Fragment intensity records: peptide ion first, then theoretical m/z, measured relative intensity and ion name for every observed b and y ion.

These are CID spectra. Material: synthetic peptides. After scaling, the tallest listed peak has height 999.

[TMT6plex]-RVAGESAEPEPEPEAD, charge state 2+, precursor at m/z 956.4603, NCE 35
386.271 → 30 "b1"
431.177 → 350 "y4"
485.340 → 10 "b2"
515.280 → 60 "b8^2"
556.377 → 30 "b3"
563.806 → 50 "b9^2"
613.398 → 30 "b4"
628.328 → 140 "b10^2"
657.273 → 310 "y6"
676.854 → 60 "b11^2"
741.375 → 599 "b12^2"
742.441 → 190 "b5"
786.315 → 10 "y7"
789.902 → 70 "b13^2"
829.473 → 40 "b6"
854.423 → 659 "b14^2"
883.368 → 370 "y8"
889.942 → 430 "b15^2"
900.510 → 150 "b7"
1012.411 → 100 "y9"
1029.553 → 999 "b8"
1126.605 → 40 "b9"
1170.480 → 20 "y11"
1255.648 → 809 "b10"
1352.701 → 20 "b11"
1356.544 → 10 "y13"
1481.743 → 410 "b12"

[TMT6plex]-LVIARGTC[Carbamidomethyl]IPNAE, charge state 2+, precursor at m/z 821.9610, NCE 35
343.254 → 176 "b1"
430.193 → 235 "y4"
442.323 → 118 "b2"
543.277 → 39 "y5"
550.826 → 196 "b8^2"
555.407 → 78 "b3"
607.368 → 157 "b9^2"
626.444 → 59 "b4"
655.894 → 118 "b10^2"
712.916 → 450 "b11^2"
748.434 → 999 "b12^2"
782.545 → 78 "b5"
804.356 → 59 "y7"
839.566 → 20 "b6"
940.614 → 39 "b7"
1017.478 → 39 "y9"
1088.515 → 118 "y10"
1100.645 → 78 "b8"
1201.599 → 157 "y11"
1213.729 → 529 "b9"
1300.668 → 196 "y12"
1424.824 → 20 "b11"

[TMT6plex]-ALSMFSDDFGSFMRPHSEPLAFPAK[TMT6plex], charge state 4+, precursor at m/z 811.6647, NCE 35
272.686 → 40 "y3^2"
346.221 → 30 "y4^2"
376.276 → 90 "y1"
447.313 → 50 "y2"
486.808 → 20 "y7^2"
501.323 → 10 "b3"
544.366 → 519 "y3"
570.650 → 10 "y13^3"
632.364 → 20 "b4"
667.691 → 10 "y16^3"
685.992 → 20 "b16^3"
691.434 → 170 "y4"
711.901 → 20 "y11^2"
715.003 → 20 "b17^3"
716.714 → 10 "y17^3"
758.017 → 90 "b18^3"
762.471 → 90 "y5"
779.432 → 40 "b5"
789.951 → 130 "y12^2"
793.398 → 50 "y19^3"
822.409 → 20 "y20^3"
828.063 → 310 "b20^3"
851.742 → 989 "b21^3"
855.472 → 30 "y13^2"
871.432 → 20 "y21^3"
875.555 → 10 "y6"
900.764 → 999 "b22^3"
911.429 → 100 "b14^2"
929.006 → 10 "y14^2"
972.608 → 70 "y7"
981.491 → 20 "b7"
1001.033 → 30 "y16^2"
1028.484 → 60 "b16^2"
1072.001 → 30 "b17^2"
1074.567 → 10 "y17^2"
1096.518 → 60 "b8"
1136.522 → 240 "b18^2"
1241.590 → 10 "b20^2"
1277.109 → 80 "b21^2"
1350.643 → 90 "b22^2"

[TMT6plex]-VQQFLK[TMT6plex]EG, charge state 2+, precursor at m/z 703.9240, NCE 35
329.239 → 390 "b1"
457.297 → 310 "b2"
475.779 → 10 "y6^2"
539.808 → 20 "y7^2"
562.340 → 390 "y3"
585.356 → 330 "b3"
601.887 → 689 "b6^2"
666.408 → 999 "b7^2"
675.424 → 440 "y4"
732.424 → 280 "b4"
822.492 → 410 "y5"
845.508 → 310 "b5"
950.551 → 310 "y6"
1078.609 → 739 "y7"

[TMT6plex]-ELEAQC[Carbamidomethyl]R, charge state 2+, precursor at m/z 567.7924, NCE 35
175.119 → 80 "y1"
332.148 → 20 "y5^2"
335.150 → 50 "y2"
359.213 → 380 "b1"
463.208 → 50 "y3"
472.297 → 280 "b2"
534.245 → 839 "y4"
601.339 → 999 "b3"
663.288 → 190 "y5"
672.377 → 440 "b4"
776.372 → 509 "y6"
800.435 → 649 "b5"
960.466 → 210 "b6"

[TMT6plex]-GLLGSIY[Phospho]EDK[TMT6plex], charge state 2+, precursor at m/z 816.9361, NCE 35
287.192 → 130 "b1"
376.276 → 989 "y1"
400.276 → 370 "b2"
491.303 → 140 "y2"
513.360 → 470 "b3"
570.381 → 280 "b4"
620.345 → 110 "y3"
657.413 → 160 "b5"
770.497 → 170 "b6"
863.375 → 190 "y4"
976.459 → 170 "y5"
1013.527 → 70 "b7"
1063.491 → 210 "y6"
1120.512 → 529 "y7"
1142.570 → 160 "b8"
1233.597 → 200 "y8"
1257.597 → 999 "b9"
1346.681 → 50 "y9"

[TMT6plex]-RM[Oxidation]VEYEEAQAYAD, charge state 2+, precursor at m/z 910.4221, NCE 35
527.265 → 38 "b6^2"
591.787 → 77 "b7^2"
627.305 → 38 "b8^2"
691.335 → 577 "b9^2"
726.853 → 999 "b10^2"
761.418 → 77 "b4"
808.385 → 884 "b11^2"
843.903 → 807 "b12^2"
1053.524 → 38 "b6"
1182.566 → 77 "b7"
1253.603 → 77 "b8"
1381.662 → 38 "b9"
1452.699 → 38 "b10"

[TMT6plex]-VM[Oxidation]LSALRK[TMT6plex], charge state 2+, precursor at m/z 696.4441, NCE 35
329.239 → 372 "b1"
358.753 → 78 "y4^2"
376.276 → 999 "y1"
402.269 → 39 "y5^2"
458.811 → 137 "y6^2"
476.274 → 137 "b2"
508.810 → 98 "b7^2"
532.377 → 176 "y2"
589.358 → 137 "b3"
645.461 → 196 "y3"
676.390 → 313 "b4"
716.498 → 98 "y4"
747.427 → 98 "b5"
803.530 → 294 "y5"
860.511 → 78 "b6"
916.614 → 196 "y6"
1016.612 → 666 "b7"
1063.650 → 411 "y7"

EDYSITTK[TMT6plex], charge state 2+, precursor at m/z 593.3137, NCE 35
245.077 → 30 "b2"
346.231 → 20 "y4^2"
376.276 → 320 "y1"
389.747 → 40 "y5^2"
408.140 → 40 "b3"
471.279 → 60 "y6^2"
477.323 → 410 "y2"
495.172 → 50 "b4"
528.792 → 20 "y7^2"
578.371 → 999 "y3"
608.256 → 160 "b5"
691.455 → 220 "y4"
709.304 → 100 "b6"
778.487 → 80 "y5"
810.352 → 70 "b7"
941.551 → 20 "y6"

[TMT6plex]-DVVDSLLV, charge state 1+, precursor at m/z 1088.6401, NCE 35
345.197 → 50 "b1"
444.266 → 60 "b2"
543.334 → 100 "b3"
658.361 → 559 "b4"
745.393 → 260 "b5"
858.477 → 629 "b6"
971.561 → 999 "b7"

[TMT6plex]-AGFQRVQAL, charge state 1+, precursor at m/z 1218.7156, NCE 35
358.229 → 54 "b2"
505.297 → 291 "b3"
586.367 → 127 "y5"
633.356 → 527 "b4"
714.426 → 91 "y6"
789.457 → 818 "b5"
861.494 → 127 "y7"
888.525 → 400 "b6"
918.516 → 218 "y8"
1016.584 → 545 "b7"
1087.621 → 999 "b8"

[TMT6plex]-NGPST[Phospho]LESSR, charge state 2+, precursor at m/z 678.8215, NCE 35
262.151 → 20 "y2"
344.213 → 190 "b1"
349.183 → 360 "y3"
401.235 → 120 "b2"
478.226 → 230 "y4"
498.287 → 40 "b3"
507.219 → 40 "y9^2"
585.319 → 140 "b4"
591.310 → 999 "y5"
766.333 → 30 "b5"
772.324 → 20 "y6"
859.356 → 30 "y7"
879.417 → 10 "b6"
956.408 → 50 "y8"
1008.460 → 350 "b7"
1013.430 → 160 "y9"
1095.492 → 60 "b8"
1182.524 → 50 "b9"